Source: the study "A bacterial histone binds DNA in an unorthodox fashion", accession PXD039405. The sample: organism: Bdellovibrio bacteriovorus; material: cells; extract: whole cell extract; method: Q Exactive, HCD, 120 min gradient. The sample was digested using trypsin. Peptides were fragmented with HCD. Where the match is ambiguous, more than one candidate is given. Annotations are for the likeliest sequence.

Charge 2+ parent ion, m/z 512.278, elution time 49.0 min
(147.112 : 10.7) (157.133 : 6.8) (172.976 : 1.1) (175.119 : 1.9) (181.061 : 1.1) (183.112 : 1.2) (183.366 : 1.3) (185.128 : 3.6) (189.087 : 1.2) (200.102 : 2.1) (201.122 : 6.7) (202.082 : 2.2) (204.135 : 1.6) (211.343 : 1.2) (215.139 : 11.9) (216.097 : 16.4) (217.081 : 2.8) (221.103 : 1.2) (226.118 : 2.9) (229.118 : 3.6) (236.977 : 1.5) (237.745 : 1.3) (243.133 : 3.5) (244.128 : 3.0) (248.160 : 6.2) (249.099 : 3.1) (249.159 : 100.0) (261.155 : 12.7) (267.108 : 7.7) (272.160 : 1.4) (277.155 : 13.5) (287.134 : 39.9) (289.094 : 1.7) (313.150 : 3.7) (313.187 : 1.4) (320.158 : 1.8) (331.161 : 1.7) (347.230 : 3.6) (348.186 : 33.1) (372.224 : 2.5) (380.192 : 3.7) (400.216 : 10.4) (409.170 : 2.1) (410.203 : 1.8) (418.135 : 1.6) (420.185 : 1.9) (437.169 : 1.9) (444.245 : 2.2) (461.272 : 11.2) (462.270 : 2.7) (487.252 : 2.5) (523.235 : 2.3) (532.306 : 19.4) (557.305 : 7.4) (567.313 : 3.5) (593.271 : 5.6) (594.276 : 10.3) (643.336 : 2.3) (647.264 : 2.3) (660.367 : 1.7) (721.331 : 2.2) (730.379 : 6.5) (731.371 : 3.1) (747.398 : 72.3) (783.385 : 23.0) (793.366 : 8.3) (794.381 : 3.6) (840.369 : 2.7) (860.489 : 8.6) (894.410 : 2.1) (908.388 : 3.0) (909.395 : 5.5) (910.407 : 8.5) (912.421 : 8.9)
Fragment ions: y1 147.112 | internal-AI-CO 157.133 | internal-IS-H2O 183.112 | internal-AI 185.128 | internal-QA 200.102 | internal-IS 201.122 | internal-SN 202.082 | internal-SQ 216.097 | y2-NH3 244.128 | a2 249.159 | y2 261.155 | internal-AIS 272.160 | b2 277.155 | internal-SQA 287.134 | internal-QAI 313.187 | y3-NH3 331.161 | y3 348.186 | internal-ISQA 400.216 | y4-NH3 444.245 | y4 461.272 | y5 532.306 | y6-NH3 643.336 | y6 660.367 | y7-NH3 730.379 | y7 747.398 | y8 860.489
Interpretation: YISQAISNK (prob. 0.99)
Modified residues: none
Molecular formula: C45H74N12O15
Matched intensity: 67%
Backbone bonds with an ion: 8 of 8
From protein: dTDP-4-amino-4,6-dideoxygalactose transaminase (B9G79_09730, A0A1Z3N8N5)
Species: Bdellovibrio bacteriovorus
Observed mass: 1022.541 Da